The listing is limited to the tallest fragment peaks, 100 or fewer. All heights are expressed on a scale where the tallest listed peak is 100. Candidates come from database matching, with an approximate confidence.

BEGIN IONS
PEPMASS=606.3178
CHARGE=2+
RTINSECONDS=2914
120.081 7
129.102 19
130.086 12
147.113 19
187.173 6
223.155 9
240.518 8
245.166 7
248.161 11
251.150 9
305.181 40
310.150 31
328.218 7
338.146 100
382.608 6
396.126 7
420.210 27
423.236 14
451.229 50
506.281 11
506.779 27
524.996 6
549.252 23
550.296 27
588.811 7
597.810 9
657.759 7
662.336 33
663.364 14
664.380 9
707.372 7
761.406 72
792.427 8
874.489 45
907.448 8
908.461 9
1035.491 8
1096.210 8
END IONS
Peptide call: (+27.99)-TAHIVLEDGTK
Chance of being right: 85%
Alternatives: none of these, 15%
Mods: formylation on the N-terminus
Formula: C52H86N14O19
Theoretical neutral mass: 1210.6194 Da
Mass error: +1.4 ppm
Explained intensity: 79%
From protein: Carbamoyl-phosphate synthase [ammonia], mitochondrial (Cps1, Q8C196)
Organism: Mus musculus
Neutral mass: 1210.621 Da
Matched peaks:
338.146,b3
761.406,y7
451.229,b4
874.489,y8
305.181,y3
662.336,y6
310.150,a3
420.210,y4
550.296,b5
549.252,y5
129.102,y1-H2O
147.113,y1
423.236,a4
130.086,y1-NH3
248.161,y2
506.281,y9^2
597.810,p-NH3^2
251.150,int(HI)
223.155,int(HI-CO)
792.427,b7
907.448,b8

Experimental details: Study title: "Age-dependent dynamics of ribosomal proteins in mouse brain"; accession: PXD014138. Sample from Mus musculus. The study examines how ribosomal protein composition changes with age in mouse brain tissues (cerebellum, hippocampus, cortex) compared with liver. Monosomes and polysomes were isolated at juvenile, young adult and mature adult ages and their proteins quantified by LC-MS/MS. Only one run is present, which appears to be a spectral library acquisition. Sample conditions: strain: CD-1 IGS. The digesting enzyme was trypsin. Spectrometer: Orbitrap Fusion.